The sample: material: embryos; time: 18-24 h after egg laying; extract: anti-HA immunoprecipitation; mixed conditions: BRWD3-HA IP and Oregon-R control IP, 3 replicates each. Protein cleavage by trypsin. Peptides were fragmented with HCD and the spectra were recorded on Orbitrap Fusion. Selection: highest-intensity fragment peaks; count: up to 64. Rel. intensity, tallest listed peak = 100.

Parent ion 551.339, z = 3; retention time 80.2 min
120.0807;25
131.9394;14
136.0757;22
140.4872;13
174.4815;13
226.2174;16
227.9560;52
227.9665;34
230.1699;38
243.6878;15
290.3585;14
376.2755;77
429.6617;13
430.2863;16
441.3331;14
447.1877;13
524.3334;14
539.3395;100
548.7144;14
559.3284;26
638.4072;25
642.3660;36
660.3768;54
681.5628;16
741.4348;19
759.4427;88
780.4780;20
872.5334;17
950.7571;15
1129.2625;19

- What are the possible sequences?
  (+229.16)-VTETVLAAVYK(+229.16)
Conf.: 0.99

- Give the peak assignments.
  376.2755: y1; 539.3395: y2; 638.4072: y3; 780.4780: y5; 430.2863: b2; 559.3284: b3; 660.3768: b4; 759.4427: b5; 872.5334: b6; 642.3660: b4-H2O; 741.4348: b5-H2O; 136.0757: imm Y; 230.1699: cleaved tag

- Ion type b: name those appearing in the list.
  b2, b3, b4, b5 and b6.

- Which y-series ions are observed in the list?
  y1, y2, y3 and y5.

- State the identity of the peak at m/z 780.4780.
  The signal at m/z 780.4780 corresponds to y5, namely the last 5 residues (AAVYK), charge 1+.